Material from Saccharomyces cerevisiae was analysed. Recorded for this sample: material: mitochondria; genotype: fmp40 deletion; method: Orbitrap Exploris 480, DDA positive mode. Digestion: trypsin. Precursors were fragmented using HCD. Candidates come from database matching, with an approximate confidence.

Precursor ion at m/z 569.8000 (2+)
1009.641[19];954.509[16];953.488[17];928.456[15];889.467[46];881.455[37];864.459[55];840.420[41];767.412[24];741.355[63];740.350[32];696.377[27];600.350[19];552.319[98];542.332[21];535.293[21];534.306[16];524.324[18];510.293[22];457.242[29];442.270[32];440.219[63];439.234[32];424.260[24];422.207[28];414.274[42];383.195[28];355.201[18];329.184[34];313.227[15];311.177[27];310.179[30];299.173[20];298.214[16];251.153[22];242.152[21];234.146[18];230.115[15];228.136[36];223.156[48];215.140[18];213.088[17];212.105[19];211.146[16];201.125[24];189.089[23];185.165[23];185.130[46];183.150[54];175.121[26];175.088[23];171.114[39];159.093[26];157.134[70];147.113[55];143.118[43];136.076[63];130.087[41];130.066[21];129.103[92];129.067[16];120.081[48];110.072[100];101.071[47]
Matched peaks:
129.103,y1-18
136.076,immonium Y
147.113,y1
130.087,y1-17
881.455,y7
310.179,y2
696.377,y5
159.093,immonium W
767.412,y6
510.293,y4
Peptide matches:
1) SGLNAWTVYK: 99%
Modifications: none | Elemental formula: C53H79N13O15 | Calculated mass: 1137.5819 Da | Precursor error: +3.1 ppm | Bonds covered: 6 of 9 | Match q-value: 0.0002 | From protein: Mitochondrial DnaJ homolog 2 (MDJ2, P42834) | Organism: Saccharomyces cerevisiae | Measured neutral mass: 1137.585 Da | Order not fixed by the main ion series: S1-L3, T7-V8